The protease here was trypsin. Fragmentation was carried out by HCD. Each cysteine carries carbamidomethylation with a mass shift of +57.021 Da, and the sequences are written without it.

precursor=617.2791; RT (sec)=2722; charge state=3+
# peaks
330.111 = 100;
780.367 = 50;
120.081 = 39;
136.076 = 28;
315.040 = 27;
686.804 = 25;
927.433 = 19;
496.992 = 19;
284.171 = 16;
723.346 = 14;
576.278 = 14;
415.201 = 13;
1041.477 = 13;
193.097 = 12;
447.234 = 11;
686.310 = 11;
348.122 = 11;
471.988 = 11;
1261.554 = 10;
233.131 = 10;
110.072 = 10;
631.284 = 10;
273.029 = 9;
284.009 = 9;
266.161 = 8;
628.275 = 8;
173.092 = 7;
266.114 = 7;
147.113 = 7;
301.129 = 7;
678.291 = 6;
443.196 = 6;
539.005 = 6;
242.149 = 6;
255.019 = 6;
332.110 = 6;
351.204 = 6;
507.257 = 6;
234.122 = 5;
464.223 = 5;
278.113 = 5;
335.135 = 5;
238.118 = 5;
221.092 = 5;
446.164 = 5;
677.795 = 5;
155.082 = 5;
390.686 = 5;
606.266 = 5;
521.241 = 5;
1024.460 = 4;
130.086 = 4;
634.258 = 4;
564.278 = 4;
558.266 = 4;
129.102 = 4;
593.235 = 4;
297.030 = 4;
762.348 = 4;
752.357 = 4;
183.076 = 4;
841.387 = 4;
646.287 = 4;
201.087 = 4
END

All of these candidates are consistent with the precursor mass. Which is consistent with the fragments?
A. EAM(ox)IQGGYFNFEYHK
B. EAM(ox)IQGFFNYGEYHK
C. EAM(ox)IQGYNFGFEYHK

C fits best. Ion matches (b and y): 10 for A, 9 for B and 16 for C.

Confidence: 0.99
Peak annotations: 110.072 imm H, 120.081 imm F, 129.102 y_1-H2O, 130.086 y_1-NH3, 136.076 imm Y, 147.113 y_1, 173.092 a_2, 183.076 b_2-H2O, 193.097 int GY-CO, 201.087 b_2, 221.092 int GY, 242.149 int IQ, 266.161 y_2-H2O, 278.113 int YN, 284.171 y_2, 301.129 int YH, 330.111 b_3-H2O, 335.135 int GYN, 348.122 b_3, 390.686 y_6++, 443.196 b_4-H2O, 447.234 y_3, 464.223 y_7++, 521.241 y_8++, 558.266 y_4-H2O, 576.278 y_4, 628.275 b_6-H2O, 631.284 y_10++, 646.287 b_6, 686.310 y_11-H2O++, 686.804 y_11-NH3++, 723.346 y_5, 762.348 y_6-H2O, 780.367 y_6, 927.433 y_7, 1041.477 y_8, 1261.554 y_10